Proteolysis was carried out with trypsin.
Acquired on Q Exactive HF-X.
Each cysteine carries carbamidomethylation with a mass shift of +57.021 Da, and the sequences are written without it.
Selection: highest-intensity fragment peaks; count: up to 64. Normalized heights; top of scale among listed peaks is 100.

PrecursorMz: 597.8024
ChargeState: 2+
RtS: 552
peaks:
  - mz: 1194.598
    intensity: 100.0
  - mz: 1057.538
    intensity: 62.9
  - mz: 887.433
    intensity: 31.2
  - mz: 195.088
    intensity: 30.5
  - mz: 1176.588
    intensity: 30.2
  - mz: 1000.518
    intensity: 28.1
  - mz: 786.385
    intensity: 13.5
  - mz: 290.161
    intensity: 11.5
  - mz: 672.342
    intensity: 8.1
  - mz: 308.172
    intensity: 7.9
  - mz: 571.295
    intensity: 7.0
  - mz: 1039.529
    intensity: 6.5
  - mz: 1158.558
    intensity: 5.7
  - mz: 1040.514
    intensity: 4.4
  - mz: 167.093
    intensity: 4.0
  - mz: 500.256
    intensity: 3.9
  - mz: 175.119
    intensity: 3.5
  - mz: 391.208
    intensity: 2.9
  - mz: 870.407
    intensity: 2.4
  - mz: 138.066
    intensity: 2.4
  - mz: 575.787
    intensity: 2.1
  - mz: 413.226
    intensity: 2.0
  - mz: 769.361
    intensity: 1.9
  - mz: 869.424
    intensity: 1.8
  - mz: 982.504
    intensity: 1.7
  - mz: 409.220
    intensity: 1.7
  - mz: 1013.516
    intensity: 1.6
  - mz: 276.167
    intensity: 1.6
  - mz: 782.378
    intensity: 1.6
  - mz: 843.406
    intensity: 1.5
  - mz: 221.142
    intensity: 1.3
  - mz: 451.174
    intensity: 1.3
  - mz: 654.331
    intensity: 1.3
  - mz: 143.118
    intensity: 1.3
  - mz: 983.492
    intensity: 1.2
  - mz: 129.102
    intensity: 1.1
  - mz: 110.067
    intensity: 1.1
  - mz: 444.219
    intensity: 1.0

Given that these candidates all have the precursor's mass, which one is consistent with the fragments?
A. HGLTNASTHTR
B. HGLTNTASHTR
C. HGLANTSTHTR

Candidate B. How many b and y ions match? 13 for A, 15 for B and 10 for C.

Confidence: 0.99
Peak annotations:
m/z 1194.598: parent
m/z 1057.538: y10
m/z 887.433: y8
m/z 195.088: b2
m/z 1000.518: y9
m/z 786.385: y7
m/z 290.161: b3-H2O
m/z 672.342: y6
m/z 308.172: b3
m/z 571.295: y5
m/z 1039.529: y10-H2O
m/z 1040.514: y10-NH3
m/z 167.093: a2
m/z 500.256: y4
m/z 175.119: y1
m/z 391.208: b4-H2O
m/z 870.407: y8-NH3
m/z 413.226: y3
m/z 769.361: y7-NH3
m/z 869.424: y8-H2O
m/z 982.504: y9-H2O
m/z 409.220: b4
m/z 276.167: y2
m/z 782.378: b8
m/z 654.331: y6-H2O
m/z 983.492: y9-NH3
m/z 444.219: y8^2